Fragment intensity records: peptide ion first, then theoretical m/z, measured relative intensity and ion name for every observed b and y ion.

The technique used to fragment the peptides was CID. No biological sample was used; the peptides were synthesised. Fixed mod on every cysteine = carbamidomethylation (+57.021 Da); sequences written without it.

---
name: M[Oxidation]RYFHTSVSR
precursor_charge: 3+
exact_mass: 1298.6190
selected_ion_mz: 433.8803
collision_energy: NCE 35
peaks:
  175.119: 50  # y1
  181.113: 3  # y3^2
  224.629: 3  # y4^2
  234.107: 3  # b3^2
  262.151: 73  # y2
  275.153: 40  # y5^2
  304.144: 14  # b2
  307.641: 7  # b4^2
  361.219: 195  # y3
  376.171: 934  # b5^2
  426.695: 151  # b6^2
  448.251: 662  # y4
  467.207: 42  # b3
  470.211: 64  # b7^2
  498.749: 23  # y8^2
  519.745: 25  # b8^2
  549.299: 1000  # y5
  563.261: 58  # b9^2
  576.799: 7  # y9^2
  614.276: 333  # b4
  686.358: 14  # y6
  751.334: 68  # b5
  833.426: 1  # y7
  852.382: 1  # b6

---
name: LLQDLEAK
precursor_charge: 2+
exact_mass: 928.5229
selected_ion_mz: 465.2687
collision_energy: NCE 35
peaks:
  147.113: 11  # y1
  218.150: 56  # y2
  227.175: 275  # b2
  230.642: 1  # y4^2
  288.155: 1  # y5^2
  347.193: 26  # y3
  352.185: 72  # y6^2
  355.234: 62  # b3
  408.727: 27  # y7^2
  460.277: 17  # y4
  470.261: 4  # b4
  575.304: 182  # y5
  583.345: 14  # b5
  703.362: 1000  # y6
  712.388: 42  # b6
  783.425: 25  # b7
  816.446: 54  # y7

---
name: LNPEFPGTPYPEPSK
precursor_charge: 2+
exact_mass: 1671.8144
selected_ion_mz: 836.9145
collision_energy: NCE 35
peaks:
  234.145: 1  # y2
  325.187: 1  # b3
  331.198: 16  # y3
  409.208: 1  # y7^2
  454.230: 13  # b4
  460.240: 2  # y4
  488.243: 6  # y9^2
  536.769: 2  # y10^2
  557.293: 39  # y5
  601.298: 84  # b5
  610.303: 18  # y11^2
  698.351: 7  # b6
  720.356: 1  # y6
  723.351: 1000  # y13^2
  755.372: 4  # b7
  780.372: 15  # y14^2
  817.409: 52  # y7
  856.420: 19  # b8
  918.457: 9  # y8
  953.473: 1  # b9
  975.478: 15  # y9
  1072.531: 346  # y10
  1116.536: 30  # b10
  1213.589: 1  # b11
  1219.599: 75  # y11
  1342.631: 22  # b12
  1348.642: 5  # y12
  1439.684: 1  # b13
  1445.695: 45  # y13
  1526.716: 2  # b14
  1559.738: 1  # y14

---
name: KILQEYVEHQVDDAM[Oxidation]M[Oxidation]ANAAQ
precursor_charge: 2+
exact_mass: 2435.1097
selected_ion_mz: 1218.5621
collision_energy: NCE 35
peaks:
  355.270: 5  # b3
  403.194: 9  # y4
  474.231: 13  # y5
  483.329: 7  # b4
  612.372: 45  # b5
  621.266: 26  # y6
  684.370: 5  # b11^2
  717.293: 7  # y13^2
  768.302: 42  # y7
  775.435: 76  # b6
  799.396: 10  # b13^2
  831.348: 9  # y15^2
  834.915: 23  # b14^2
  839.339: 62  # y8
  874.503: 119  # b7
  908.433: 31  # b15^2
  912.880: 11  # y16^2
  954.366: 60  # y9
  977.401: 16  # y17^2
  981.950: 51  # b16^2
  1003.546: 173  # b8
  1017.469: 135  # b17^2
  1041.431: 13  # y18^2
  1069.392: 124  # y10
  1074.490: 154  # b18^2
  1097.973: 16  # y19^2
  1110.009: 434  # b19^2
  1140.605: 201  # b9
  1145.528: 1000  # b20^2
  1154.515: 216  # y20^2
  1168.461: 62  # y11
  1268.663: 182  # b10
  1296.520: 32  # y12
  1367.732: 378  # b11
  1433.578: 125  # y13
  1482.759: 404  # b12
  1562.621: 74  # y14
  1597.786: 376  # b13
  1661.689: 38  # y15
  1668.823: 158  # b14
  1815.858: 84  # b15
  1824.753: 28  # y16
  1953.795: 20  # y17
  1962.894: 25  # b16

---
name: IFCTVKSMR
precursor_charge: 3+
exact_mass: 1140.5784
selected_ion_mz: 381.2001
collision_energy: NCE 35
peaks:
  153.583: 1  # y2^2
  175.119: 7  # y1
  197.099: 3  # y3^2
  261.147: 104  # y4^2
  261.160: 104  # b2
  306.159: 4  # y2
  310.681: 12  # y5^2
  361.205: 16  # y6^2
  375.204: 91  # b6^2
  393.191: 16  # y3
  421.190: 5  # b3
  441.220: 611  # y7^2
  484.241: 9  # b8^2
  514.754: 1000  # y8^2
  521.286: 13  # y4
  522.238: 11  # b4
  620.355: 2  # y5
  621.307: 3  # b5
  721.403: 4  # y6
  836.433: 1  # b7
  881.433: 1  # y7

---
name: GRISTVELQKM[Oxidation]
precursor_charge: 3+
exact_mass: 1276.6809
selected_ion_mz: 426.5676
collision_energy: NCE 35
peaks:
  166.053: 87  # y1
  207.627: 2  # b4^2
  211.607: 27  # y3^2
  214.130: 11  # b2
  258.150: 9  # b5^2
  268.149: 419  # y4^2
  294.148: 1000  # y2
  307.685: 677  # b6^2
  327.214: 25  # b3
  332.670: 344  # y5^2
  372.206: 729  # b7^2
  382.205: 190  # y6^2
  428.748: 17  # b8^2
  432.728: 5  # y7^2
  476.244: 5  # y8^2
  492.777: 133  # b9^2
  515.294: 210  # b5
  532.786: 4  # y9^2
  535.291: 779  # y4
  556.825: 162  # b10^2
  614.362: 681  # b6
  664.333: 747  # y5
  743.405: 289  # b7
  763.402: 6  # y6
  856.489: 17  # b8
  864.450: 1  # y7
  984.547: 35  # b9

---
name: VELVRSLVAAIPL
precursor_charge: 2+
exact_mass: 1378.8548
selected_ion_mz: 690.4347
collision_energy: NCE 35
peaks:
  229.118: 369  # b2
  229.155: 369  # y2
  342.202: 99  # b3
  342.239: 99  # y3
  413.276: 9  # y4
  441.271: 1  # b4
  448.782: 1  # b8^2
  470.303: 19  # y9^2
  484.300: 36  # b9^2
  484.313: 36  # y5
  519.819: 158  # b10^2
  519.837: 158  # y10^2
  576.361: 366  # b11^2
  576.379: 366  # y11^2
  583.381: 12  # y6
  597.372: 11  # b5
  624.887: 34  # b12^2
  640.900: 1  # y12^2
  696.465: 1  # y7
  783.497: 1  # y8
  797.488: 22  # b7
  896.556: 80  # b8
  939.599: 18  # y9
  967.594: 47  # b9
  1038.631: 255  # b10
  1038.667: 255  # y10
  1151.715: 1000  # b11
  1151.751: 1000  # y11

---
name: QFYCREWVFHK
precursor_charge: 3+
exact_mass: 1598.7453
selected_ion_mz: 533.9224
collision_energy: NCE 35
peaks:
  216.124: 15  # y3^2
  265.658: 37  # y4^2
  276.134: 122  # b2
  284.172: 543  # y2
  358.698: 193  # y5^2
  378.168: 24  # b5^2
  423.219: 56  # y6^2
  431.240: 673  # y3
  439.198: 204  # b3
  442.690: 497  # b6^2
  501.269: 682  # y7^2
  530.309: 262  # y4
  535.729: 13  # b7^2
  581.285: 840  # y8^2
  585.263: 55  # b8^2
  599.228: 26  # b4
  662.816: 1000  # y9^2
  716.388: 231  # y5
  727.327: 639  # b10^2
  736.351: 173  # y10^2
  845.430: 25  # y6
  884.372: 11  # b6

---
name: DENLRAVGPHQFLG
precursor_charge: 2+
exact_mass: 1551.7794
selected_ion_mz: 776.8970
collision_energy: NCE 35
peaks:
  245.077: 5  # b2
  336.192: 3  # y3
  359.120: 11  # b3
  378.195: 2  # y7^2
  428.220: 3  # b8^2
  463.248: 3  # y9^2
  464.250: 23  # y4
  472.204: 8  # b4
  476.746: 3  # b9^2
  541.299: 5  # y10^2
  545.275: 156  # b10^2
  597.841: 7  # y11^2
  601.309: 70  # y5
  609.305: 814  # b11^2
  628.305: 65  # b5
  682.839: 633  # b12^2
  698.362: 73  # y6
  699.342: 101  # b6
  719.383: 104  # y13^2
  739.381: 1000  # b13^2
  755.383: 203  # y7
  798.410: 395  # b7
  854.452: 47  # y8
  855.432: 187  # b8
  925.489: 40  # y9
  952.485: 26  # b9
  1081.590: 31  # y10
  1089.544: 195  # b10
  1194.674: 6  # y11
  1217.602: 19  # b11
  1308.717: 3  # y12
  1364.671: 2  # b12
  1437.760: 1  # y13
  1477.755: 1  # b13

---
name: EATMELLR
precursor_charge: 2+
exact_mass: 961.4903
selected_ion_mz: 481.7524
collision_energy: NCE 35
peaks:
  175.119: 505  # y1
  201.087: 58  # b2
  265.668: 2  # y4^2
  288.203: 790  # y2
  302.135: 37  # b3
  331.189: 85  # y5^2
  381.713: 398  # y6^2
  401.287: 1000  # y3
  417.231: 9  # y7^2
  433.175: 38  # b4
  530.330: 973  # y4
  562.218: 25  # b5
  661.370: 210  # y5
  675.302: 41  # b6
  762.418: 221  # y6
  788.386: 38  # b7
  833.455: 5  # y7

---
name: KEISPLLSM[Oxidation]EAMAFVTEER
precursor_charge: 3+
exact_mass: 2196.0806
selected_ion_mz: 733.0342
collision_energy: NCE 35
peaks:
  217.106: 5  # y3^2
  258.145: 7  # b2
  304.162: 145  # y2
  317.164: 11  # y5^2
  371.229: 78  # b3
  391.245: 17  # b7^2
  426.217: 25  # y7^2
  433.204: 420  # y3
  458.261: 175  # b4
  491.737: 85  # y8^2
  508.278: 62  # b9^2
  527.255: 67  # y9^2
  534.252: 722  # y4
  555.314: 53  # b5
  572.800: 124  # b10^2
  608.318: 262  # b11^2
  633.320: 687  # y5
  665.294: 277  # y11^2
  668.398: 195  # b6
  673.838: 484  # b12^2
  708.810: 192  # y12^2
  709.357: 960  # b13^2
  765.352: 84  # y13^2
  780.389: 1000  # y6
  781.482: 528  # b7
  782.891: 551  # b14^2
  821.894: 81  # y14^2
  832.425: 818  # b15^2
  851.426: 546  # y7
  868.514: 134  # b8
  870.421: 236  # y15^2
  882.949: 671  # b16^2
  913.937: 152  # y16^2
  947.470: 289  # b17^2
  970.479: 50  # y17^2
  982.466: 256  # y8
  1011.992: 253  # b18^2
  1015.549: 42  # b9
  1035.000: 178  # y18^2
  1053.503: 116  # y9
  1144.592: 48  # b10
  1182.546: 29  # y10
  1215.629: 41  # b11
  1329.581: 3  # y11
  1346.669: 17  # b12
  1416.613: 4  # y12
  1417.707: 14  # b13
  1564.775: 7  # b14
  1739.834: 2  # y15

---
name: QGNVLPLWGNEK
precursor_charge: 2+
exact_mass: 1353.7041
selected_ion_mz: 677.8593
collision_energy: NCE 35
peaks:
  186.087: 1  # b2
  276.155: 4  # y2
  300.130: 24  # b3
  390.198: 9  # y3
  399.199: 57  # b4
  422.222: 11  # y7^2
  447.220: 106  # y4
  478.764: 40  # y8^2
  512.283: 130  # b5
  528.298: 2  # y9^2
  585.319: 15  # y10^2
  609.336: 3  # b6
  613.830: 22  # y11^2
  633.299: 68  # y5
  722.420: 14  # b7
  746.383: 13  # y6
  843.436: 1000  # y7
  908.499: 29  # b8
  956.520: 269  # y8
  965.520: 3  # b9
  1055.588: 49  # y9
  1079.563: 4  # b10
  1169.631: 21  # y10
  1208.606: 9  # b11
  1226.653: 9  # y11

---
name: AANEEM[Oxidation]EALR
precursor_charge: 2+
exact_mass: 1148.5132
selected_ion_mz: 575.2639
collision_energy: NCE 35
peaks:
  175.119: 68  # y1
  257.124: 28  # b3
  288.203: 123  # y2
  318.163: 1  # y5^2
  359.240: 118  # y3
  382.684: 8  # y6^2
  386.167: 80  # b4
  447.205: 5  # y7^2
  488.283: 116  # y4
  504.227: 1000  # y8^2
  515.210: 64  # b5
  539.745: 103  # y9^2
  635.318: 219  # y5
  662.245: 34  # b6
  764.361: 370  # y6
  791.288: 39  # b7
  862.325: 73  # b8
  893.403: 172  # y7
  975.409: 162  # b9
  1007.446: 109  # y8
  1078.483: 1  # y9

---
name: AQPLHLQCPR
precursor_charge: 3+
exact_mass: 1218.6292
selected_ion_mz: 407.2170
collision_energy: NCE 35
peaks:
  175.119: 1  # y1
  200.103: 163  # b2
  272.172: 2  # y2
  274.153: 1  # b5^2
  297.156: 1  # b3
  337.176: 4  # y5^2
  394.724: 3  # b7^2
  432.202: 2  # y3
  462.248: 7  # y7^2
  474.740: 1  # b8^2
  510.774: 1000  # y8^2
  523.266: 1  # b9^2
  547.299: 1  # b5
  560.261: 4  # y4
  574.803: 2  # y9^2
  673.345: 3  # y5
  810.404: 1  # y6